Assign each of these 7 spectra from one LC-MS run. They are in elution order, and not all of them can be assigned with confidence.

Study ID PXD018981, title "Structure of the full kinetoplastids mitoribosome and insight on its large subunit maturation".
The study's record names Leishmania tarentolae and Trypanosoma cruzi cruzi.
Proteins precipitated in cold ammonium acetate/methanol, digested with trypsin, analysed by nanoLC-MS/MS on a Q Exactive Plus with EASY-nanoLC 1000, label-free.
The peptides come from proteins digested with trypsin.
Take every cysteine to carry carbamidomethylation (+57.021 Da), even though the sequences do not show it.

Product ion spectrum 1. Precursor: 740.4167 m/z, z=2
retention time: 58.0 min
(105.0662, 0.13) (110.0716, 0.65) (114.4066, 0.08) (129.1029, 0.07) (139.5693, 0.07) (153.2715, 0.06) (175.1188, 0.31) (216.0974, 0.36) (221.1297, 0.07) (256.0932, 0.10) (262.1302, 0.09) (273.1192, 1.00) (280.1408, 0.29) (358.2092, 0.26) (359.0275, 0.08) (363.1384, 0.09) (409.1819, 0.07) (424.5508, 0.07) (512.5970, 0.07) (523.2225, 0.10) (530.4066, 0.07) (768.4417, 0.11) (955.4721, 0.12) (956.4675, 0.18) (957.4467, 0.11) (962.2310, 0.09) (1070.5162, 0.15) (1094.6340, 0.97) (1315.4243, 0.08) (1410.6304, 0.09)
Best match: SQGLPTKTHLLER
Confidence: 90%
Mass error: -1.1 ppm | Explained intensity: 58% | Bonds covered: 5 of 12 | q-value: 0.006 | From protein: Uncharacterized protein (LtaPh_3120600, A0A640KP81) | Precursor neutral mass: 1478.819 Da
Explained peaks:
110.0716,imm(H)
175.1188,y1
216.0974,b2
256.0932,b3-NH3
273.1192,b3
768.4417,y6
1094.6340,y9

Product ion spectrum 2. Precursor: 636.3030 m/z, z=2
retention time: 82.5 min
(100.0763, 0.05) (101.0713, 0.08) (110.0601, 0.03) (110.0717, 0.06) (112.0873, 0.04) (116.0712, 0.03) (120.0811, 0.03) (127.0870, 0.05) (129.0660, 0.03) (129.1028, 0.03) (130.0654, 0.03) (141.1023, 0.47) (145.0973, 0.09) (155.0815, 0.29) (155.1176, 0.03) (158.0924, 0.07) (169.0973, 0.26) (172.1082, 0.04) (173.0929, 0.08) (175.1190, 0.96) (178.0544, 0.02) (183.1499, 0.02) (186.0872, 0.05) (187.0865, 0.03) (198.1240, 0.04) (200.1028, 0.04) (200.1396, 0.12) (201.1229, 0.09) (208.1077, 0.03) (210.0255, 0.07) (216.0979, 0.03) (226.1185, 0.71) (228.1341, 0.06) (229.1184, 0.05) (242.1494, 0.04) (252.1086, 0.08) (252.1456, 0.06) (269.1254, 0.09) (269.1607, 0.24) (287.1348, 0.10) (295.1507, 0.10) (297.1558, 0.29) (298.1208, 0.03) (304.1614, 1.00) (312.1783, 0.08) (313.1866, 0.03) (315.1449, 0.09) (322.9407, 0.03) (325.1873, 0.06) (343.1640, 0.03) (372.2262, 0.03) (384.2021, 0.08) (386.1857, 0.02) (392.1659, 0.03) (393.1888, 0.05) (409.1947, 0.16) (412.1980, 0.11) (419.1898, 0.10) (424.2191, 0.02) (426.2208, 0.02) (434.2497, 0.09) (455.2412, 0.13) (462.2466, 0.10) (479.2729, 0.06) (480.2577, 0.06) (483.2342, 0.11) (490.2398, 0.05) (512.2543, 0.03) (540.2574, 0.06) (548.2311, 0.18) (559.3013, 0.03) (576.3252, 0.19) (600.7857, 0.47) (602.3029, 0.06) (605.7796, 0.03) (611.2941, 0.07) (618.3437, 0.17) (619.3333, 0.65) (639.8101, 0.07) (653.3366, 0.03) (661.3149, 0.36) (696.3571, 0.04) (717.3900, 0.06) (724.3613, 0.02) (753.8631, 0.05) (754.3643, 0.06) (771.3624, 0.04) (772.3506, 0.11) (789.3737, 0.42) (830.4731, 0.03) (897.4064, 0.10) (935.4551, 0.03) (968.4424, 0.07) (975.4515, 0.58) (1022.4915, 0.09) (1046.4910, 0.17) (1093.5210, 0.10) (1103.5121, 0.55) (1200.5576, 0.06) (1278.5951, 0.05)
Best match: APGAWQLEDER
Confidence: 99%
Mass error: -2.2 ppm | Explained intensity: 66% | Bonds covered: 10 of 10 | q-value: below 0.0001 | Precursor neutral mass: 1270.591 Da
Explained peaks:
101.0713,imm(Q)
112.0873,imm(R-NH3)
127.0870,internal PG-CO
129.0660,internal GA
141.1023,a2
155.0815,internal PG
158.0924,y1-NH3
169.0973,b2
175.1190,y1
198.1240,a3
208.1077,b3-H2O
226.1185,b3
242.1494,internal QL
269.1607,a4
287.1348,y2-NH3
297.1558,b4
304.1614,y2
315.1449,internal WQ
386.1857,y6-H2O 2+
412.1980,internal PGAW
419.1898,y3
455.2412,a5
483.2342,b5
540.2574,internal PGAWQ
548.2311,y4
600.7857,y10 2+
611.2941,b6
653.3366,internal PGAWQL
661.3149,y5
771.3624,y6-H2O
772.3506,y6-NH3
789.3737,y6
968.4424,b9
975.4515,y7
1046.4910,y8
1103.5121,y9
1200.5576,y10
Further peaks fit a co-eluting peptide: ATNIDIGQASSTKEWER/3 at m/z 635.98, with b2 173.0929, y3 490.2398, y7 935.4551, y8 1022.4915, y9 1093.5210

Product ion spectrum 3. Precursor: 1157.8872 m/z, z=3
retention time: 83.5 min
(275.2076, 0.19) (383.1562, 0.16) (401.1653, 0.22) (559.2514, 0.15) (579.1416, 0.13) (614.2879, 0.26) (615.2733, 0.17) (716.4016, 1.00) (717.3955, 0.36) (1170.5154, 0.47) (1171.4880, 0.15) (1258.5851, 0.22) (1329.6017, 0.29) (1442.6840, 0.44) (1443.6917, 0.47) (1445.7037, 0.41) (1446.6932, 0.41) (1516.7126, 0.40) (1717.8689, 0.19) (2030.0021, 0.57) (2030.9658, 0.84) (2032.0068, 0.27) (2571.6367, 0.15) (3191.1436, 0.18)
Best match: ANGDGKATGASADAAALPSESLAGSGEDNGLPNTEKK
Confidence: 60%
Alternatives: anything else - 40%
Precursor neutral mass: 3470.640 Da
Explained peaks:
275.2076,y2
401.1653,internal PSES
614.2879,b7
716.4016,y6
1170.5154,b14-NH3
1258.5851,b15
1329.6017,b16
1442.6840,b17
1443.6917,b17 M+1
1445.7037,y14
1516.7126,y15
2030.0021,y20

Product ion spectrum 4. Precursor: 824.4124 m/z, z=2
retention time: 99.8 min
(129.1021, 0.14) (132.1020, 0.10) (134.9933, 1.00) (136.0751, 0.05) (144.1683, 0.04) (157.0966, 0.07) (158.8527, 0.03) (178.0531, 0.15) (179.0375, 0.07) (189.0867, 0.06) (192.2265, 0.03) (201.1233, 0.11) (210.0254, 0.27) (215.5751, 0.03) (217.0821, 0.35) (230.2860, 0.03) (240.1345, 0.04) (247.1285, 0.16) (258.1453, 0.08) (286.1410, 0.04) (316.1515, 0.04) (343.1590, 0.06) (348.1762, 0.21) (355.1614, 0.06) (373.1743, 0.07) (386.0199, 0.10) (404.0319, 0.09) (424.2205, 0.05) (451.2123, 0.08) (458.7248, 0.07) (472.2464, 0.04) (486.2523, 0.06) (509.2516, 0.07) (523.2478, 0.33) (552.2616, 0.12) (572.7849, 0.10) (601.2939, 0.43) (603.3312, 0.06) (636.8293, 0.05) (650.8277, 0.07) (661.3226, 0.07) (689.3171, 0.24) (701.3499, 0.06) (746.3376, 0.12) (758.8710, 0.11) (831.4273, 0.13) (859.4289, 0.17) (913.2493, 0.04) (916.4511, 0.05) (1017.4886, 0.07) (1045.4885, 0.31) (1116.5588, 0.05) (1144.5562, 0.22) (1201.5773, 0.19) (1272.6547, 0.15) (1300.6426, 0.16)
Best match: RYMTHGLGEVGVTDI
Confidence: 99%
Mass error: +1.0 ppm | Explained intensity: 70% | Bonds covered: 12 of 14 | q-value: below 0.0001 | From protein: Large ribosomal subunit protein uL29m (LtaPh_0402500, A0A640K7U3) | Precursor neutral mass: 1646.810 Da
Explained peaks:
129.1021,internal VG-CO
132.1020,y1
136.0751,imm(Y)
157.0966,internal VG
189.0867,internal TD-CO
201.1233,internal VT
217.0821,internal TD
240.1345,internal GVT-H2O
247.1285,y2
258.1453,internal GVT
286.1410,internal GEV
316.1515,internal VTD
343.1590,internal GEVG
348.1762,y3
373.1743,internal GVTD
451.2123,b3
458.7248,b8 2+
486.2523,y5-H2O
523.2478,b9 2+
552.2616,b4
572.7849,b10 2+
601.2939,b11 2+
603.3312,y6
650.8277,b12 2+
661.3226,a5
689.3171,b5
701.3499,b13 2+
746.3376,b6
758.8710,b14 2+
831.4273,a7
859.4289,b7
916.4511,b8
1017.4886,a9
1045.4885,b9
1116.5588,a10
1144.5562,b10
1201.5773,b11
1272.6547,a12
1300.6426,b12

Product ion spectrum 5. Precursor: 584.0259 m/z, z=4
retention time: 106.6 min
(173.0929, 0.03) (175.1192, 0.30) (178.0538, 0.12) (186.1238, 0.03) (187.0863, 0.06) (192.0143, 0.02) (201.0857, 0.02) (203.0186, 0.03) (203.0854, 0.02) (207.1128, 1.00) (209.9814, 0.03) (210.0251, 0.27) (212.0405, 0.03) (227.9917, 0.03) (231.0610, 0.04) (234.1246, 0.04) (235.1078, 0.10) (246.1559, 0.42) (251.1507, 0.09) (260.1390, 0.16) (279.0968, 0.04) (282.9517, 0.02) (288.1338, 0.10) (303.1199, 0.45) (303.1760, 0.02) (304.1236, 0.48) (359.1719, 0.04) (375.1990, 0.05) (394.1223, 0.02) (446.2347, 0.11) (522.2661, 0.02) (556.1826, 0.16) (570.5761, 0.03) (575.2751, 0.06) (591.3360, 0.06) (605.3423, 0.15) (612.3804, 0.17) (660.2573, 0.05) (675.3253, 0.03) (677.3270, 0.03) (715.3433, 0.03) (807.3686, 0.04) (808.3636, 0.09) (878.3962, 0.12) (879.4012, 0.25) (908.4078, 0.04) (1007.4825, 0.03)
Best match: AYDDASRDIYRVGFEEAEAR
Confidence: 90%
Mass error: +1.1 ppm | Explained intensity: 38% | Bonds covered: 8 of 19 | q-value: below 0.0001 | From protein: Mitochondrial RNA binding complex 1 subunit (LtaPh_3327400, A0A640KWS6) | Precursor neutral mass: 2332.074 Da
Explained peaks:
175.1192,y1
207.1128,a2
235.1078,b2
246.1559,y2
375.1990,y3
394.1223,internal YDD
446.2347,y4
575.2751,y5
908.4078,y8
1007.4825,y9

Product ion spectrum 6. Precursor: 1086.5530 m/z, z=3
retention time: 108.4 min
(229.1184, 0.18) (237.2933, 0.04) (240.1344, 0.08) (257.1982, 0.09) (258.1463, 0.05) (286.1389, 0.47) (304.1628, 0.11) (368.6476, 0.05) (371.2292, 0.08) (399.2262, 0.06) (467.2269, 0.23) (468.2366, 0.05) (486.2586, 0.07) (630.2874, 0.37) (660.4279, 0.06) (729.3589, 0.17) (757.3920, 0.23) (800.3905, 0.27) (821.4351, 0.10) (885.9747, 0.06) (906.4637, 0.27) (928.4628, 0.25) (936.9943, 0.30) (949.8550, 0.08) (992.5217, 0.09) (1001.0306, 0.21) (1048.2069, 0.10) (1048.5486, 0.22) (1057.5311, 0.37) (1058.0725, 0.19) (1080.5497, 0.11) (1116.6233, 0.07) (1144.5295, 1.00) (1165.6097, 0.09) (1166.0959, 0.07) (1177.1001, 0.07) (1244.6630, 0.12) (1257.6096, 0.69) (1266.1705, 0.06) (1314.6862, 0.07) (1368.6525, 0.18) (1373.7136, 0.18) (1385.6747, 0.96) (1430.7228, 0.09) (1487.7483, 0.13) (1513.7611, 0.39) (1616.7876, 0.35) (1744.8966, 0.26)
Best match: DLGLSYTRPLQENEKKQLSEQAVYYER
Confidence: 99%
Mass error: +0.2 ppm | Explained intensity: 87% | Bonds covered: 21 of 26 | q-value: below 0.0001 | From protein: Uncharacterized protein (LtaPh_2005600, A0A640KEI6) | Precursor neutral mass: 3256.637 Da
Explained peaks:
229.1184,b2
257.1982,internal KK
258.1463,a3
286.1389,b3
304.1628,y2
371.2292,a4
399.2262,b4
467.2269,y3
468.2366,b5-H2O
486.2586,b5
630.2874,y4
729.3589,y5
757.3920,y12 2+
800.3905,y6
821.4351,y13 2+
906.4637,b8
928.4628,y7
936.9943,b16 2+
992.5217,b17-NH3 2+
1001.0306,b17 2+
1048.2069,y26 3+
1048.5486,b18-H2O 2+
1080.5497,precursor-H2O 3+
1116.6233,b10
1144.5295,y9
1165.6097,b20 2+
1244.6630,b11
1257.6096,y10
1314.6862,b23 2+
1368.6525,y11-NH3
1373.7136,b12
1385.6747,y11
1487.7483,b13
1513.7611,y12
1616.7876,b14
1744.8966,b15

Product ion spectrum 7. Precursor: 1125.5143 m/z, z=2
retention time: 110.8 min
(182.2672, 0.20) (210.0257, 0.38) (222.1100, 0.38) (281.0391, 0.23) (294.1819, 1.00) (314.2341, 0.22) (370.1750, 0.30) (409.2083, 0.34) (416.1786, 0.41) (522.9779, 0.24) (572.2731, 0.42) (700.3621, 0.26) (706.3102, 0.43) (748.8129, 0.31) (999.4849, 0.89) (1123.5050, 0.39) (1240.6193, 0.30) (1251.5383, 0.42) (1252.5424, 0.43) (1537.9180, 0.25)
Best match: KGDDYWMNLQPSDKYDFK
Confidence: 90%
Mass error: +1.8 ppm | Explained intensity: 68% | Bonds covered: 8 of 17 | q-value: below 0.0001 | From protein: 30s ribosomal protein S17-like protein (LtaPh_3538600, A0A640KTH7) | Precursor neutral mass: 2249.014 Da
Explained peaks:
294.1819,y2
409.2083,y3
416.1786,b4
572.2731,y4
700.3621,y5
706.3102,internal PSDKYD
999.4849,y8
1123.5050,b9
1240.6193,y10
1251.5383,b10
1252.5424,b10 M+1